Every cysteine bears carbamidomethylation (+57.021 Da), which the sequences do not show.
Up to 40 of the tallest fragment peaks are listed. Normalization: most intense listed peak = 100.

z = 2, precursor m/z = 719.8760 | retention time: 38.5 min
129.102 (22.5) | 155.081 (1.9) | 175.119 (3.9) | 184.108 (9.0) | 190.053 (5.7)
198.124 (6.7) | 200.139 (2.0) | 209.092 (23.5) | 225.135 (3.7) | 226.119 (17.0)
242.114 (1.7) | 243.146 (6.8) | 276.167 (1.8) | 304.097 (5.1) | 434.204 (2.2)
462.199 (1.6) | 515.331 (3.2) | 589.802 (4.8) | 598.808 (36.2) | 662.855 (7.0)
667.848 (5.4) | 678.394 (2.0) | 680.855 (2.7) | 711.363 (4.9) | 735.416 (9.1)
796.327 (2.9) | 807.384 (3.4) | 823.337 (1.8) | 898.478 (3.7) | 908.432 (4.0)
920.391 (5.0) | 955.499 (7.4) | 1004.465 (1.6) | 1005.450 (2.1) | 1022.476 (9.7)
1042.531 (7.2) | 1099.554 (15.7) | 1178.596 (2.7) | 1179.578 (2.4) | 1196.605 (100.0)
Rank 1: NKPGSGYGYGLGIR (confidence 0.99)
Mods: none
Elemental formula: C64H99N19O19
Mass error: +0.7 ppm
Explained intensity: 67%
Cleavages seen: 10 of 13
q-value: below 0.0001
Precursor neutral mass: 1437.737 Da
Residues whose order the peaks leave open: G10-I13
Fragment annotation:
129.102 (22.5) "?" | 155.081 (1.9) "internal-PG" | 175.119 (3.9) "y1" | 184.108 (9.0) "?" | 190.053 (5.7) "?"
198.124 (6.7) "?" | 200.139 (2.0) "?" | 209.092 (23.5) "?" | 225.135 (3.7) "b2-H2O" | 226.119 (17.0) "b2-NH3"
242.114 (1.7) "internal-PGS" | 243.146 (6.8) "b2" | 276.167 (1.8) "?" | 304.097 (5.1) "?" | 434.204 (2.2) "?"
462.199 (1.6) "internal-PGSGY" | 515.331 (3.2) "y5" | 589.802 (4.8) "y12-H2O++" | 598.808 (36.2) "y12++" | 662.855 (7.0) "y13++"
667.848 (5.4) "?" | 678.394 (2.0) "y6" | 680.855 (2.7) "?" | 711.363 (4.9) "precursor-NH3++" | 735.416 (9.1) "y7"
796.327 (2.9) "?" | 807.384 (3.4) "?" | 823.337 (1.8) "?" | 898.478 (3.7) "y8" | 908.432 (4.0) "?"
920.391 (5.0) "?" | 955.499 (7.4) "y9" | 1004.465 (1.6) "?" | 1005.450 (2.1) "?" | 1022.476 (9.7) "?"
1042.531 (7.2) "y10" | 1099.554 (15.7) "y11" | 1178.596 (2.7) "y12-H2O" | 1179.578 (2.4) "y12-NH3" | 1196.605 (100.0) "y12"

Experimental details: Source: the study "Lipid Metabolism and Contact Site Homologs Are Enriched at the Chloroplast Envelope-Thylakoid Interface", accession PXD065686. Organism: Lathyrus oleraceus. Protease for the digest: trypsin. Analysis was carried out on Orbitrap Eclipse.